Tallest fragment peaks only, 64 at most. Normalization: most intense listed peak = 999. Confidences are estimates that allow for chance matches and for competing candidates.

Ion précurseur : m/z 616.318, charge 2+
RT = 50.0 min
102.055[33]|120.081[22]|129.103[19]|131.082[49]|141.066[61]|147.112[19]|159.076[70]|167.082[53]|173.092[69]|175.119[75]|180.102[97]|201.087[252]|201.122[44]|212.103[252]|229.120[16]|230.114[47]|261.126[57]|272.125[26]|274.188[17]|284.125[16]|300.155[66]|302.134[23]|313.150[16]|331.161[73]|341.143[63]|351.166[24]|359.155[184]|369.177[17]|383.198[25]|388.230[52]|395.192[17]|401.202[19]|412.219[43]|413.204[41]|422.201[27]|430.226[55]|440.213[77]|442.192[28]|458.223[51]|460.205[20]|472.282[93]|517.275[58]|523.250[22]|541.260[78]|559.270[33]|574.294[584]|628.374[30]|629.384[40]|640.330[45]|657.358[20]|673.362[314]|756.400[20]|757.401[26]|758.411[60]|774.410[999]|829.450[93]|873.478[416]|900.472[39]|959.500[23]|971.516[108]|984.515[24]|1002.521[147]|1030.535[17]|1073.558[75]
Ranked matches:
- GTAEVTVGENVR | high
Mods: none
Calculated mass: 1230.6204 Da
Backbone bonds with an ion: 10 of 11
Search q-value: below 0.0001
Measured neutral mass: 1230.621 Da
Fragment matches:
y1 +R: 175.119
y2 +V: 274.188
y3 +N: 388.230
y4 +E: 517.275
y5 +G: 574.294
y6 +V: 673.362
y7 +T: 774.410
y8 +V: 873.478
y9 +E: 1002.521
y10 +A: 1073.558
b2 +GT: 159.076
b3 +A: 230.114
b4 +E: 359.155
b5 +V: 458.223
b6 +T: 559.270
y7-H2O: 756.400
y9-H2O: 984.515
b2-H2O: 141.066
b3-H2O: 212.103
b4-H2O: 341.143
b5-H2O: 440.213
b6-H2O: 541.260
b7-H2O: 640.330
a2: 131.082
a4: 331.161
a5: 430.226
int TA: 173.092
int AE: 201.087
int VT: 201.122
int EV: 229.120
int TAE-H2O: 284.125
int AEV: 300.155
int TAE: 302.134
int TAEV: 401.202
immonium E: 102.055

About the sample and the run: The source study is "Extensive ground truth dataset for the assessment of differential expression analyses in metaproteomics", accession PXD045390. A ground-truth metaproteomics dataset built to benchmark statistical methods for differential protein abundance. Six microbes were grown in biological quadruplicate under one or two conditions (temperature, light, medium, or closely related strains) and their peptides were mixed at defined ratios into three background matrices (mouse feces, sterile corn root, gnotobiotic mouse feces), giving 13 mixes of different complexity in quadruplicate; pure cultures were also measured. The proteins were cleaved with trypsin. Instrument and fragmentation method: Orbitrap Exploris 480, HCD.